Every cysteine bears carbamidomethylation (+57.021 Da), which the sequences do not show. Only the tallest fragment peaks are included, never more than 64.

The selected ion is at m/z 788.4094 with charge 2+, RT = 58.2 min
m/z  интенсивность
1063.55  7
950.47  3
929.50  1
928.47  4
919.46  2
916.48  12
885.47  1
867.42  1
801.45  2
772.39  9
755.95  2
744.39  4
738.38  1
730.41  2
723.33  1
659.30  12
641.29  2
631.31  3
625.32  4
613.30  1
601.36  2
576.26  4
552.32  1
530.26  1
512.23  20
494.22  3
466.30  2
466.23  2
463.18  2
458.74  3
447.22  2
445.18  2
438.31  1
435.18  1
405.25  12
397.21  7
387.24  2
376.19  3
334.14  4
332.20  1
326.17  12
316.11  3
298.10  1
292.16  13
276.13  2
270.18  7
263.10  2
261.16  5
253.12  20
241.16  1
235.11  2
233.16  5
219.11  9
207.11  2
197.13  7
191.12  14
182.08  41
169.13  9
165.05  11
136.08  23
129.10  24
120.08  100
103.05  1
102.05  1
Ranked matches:
1. YKIPVEADFLFAY [very high]
Calculated monoisotopic mass: 1574.8021 Da; Error: +1.4 ppm; Explained intensity: 77%; Source protein: Caspase-7 (CASP7, P55210); Precursor neutral mass: 1574.804 Da
Marked peaks: y1 at 182.08; y2 at 253.12; b2 at 292.16; b3 at 405.25; b5 at 601.36; b6 at 730.41; b7 at 801.45; b8 at 916.48; b8 2+ at 458.74; b9 at 1063.55; y2-H2O at 235.11; b3-H2O at 387.24; internal PV-CO at 169.13; internal FA-CO at 191.12; internal PV at 197.13; internal FA at 219.11; internal FL-CO at 233.16; internal FL at 261.16; internal DF at 263.10; internal EAD-H2O at 298.10; internal EAD at 316.11; internal PVE at 326.17; internal LFA at 332.20; internal ADF at 334.14; internal DFL at 376.19; internal PVEA at 397.21; internal ADFL at 447.22; internal EADF at 463.18; internal PVEAD at 512.23; internal PVEADF at 659.30; imm E at 102.05; imm F at 120.08; imm Y at 136.08

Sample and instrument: The sample was obtained from Homo sapiens. Enzyme: trypsin. Measured on LTQ Orbitrap Velos (HCD).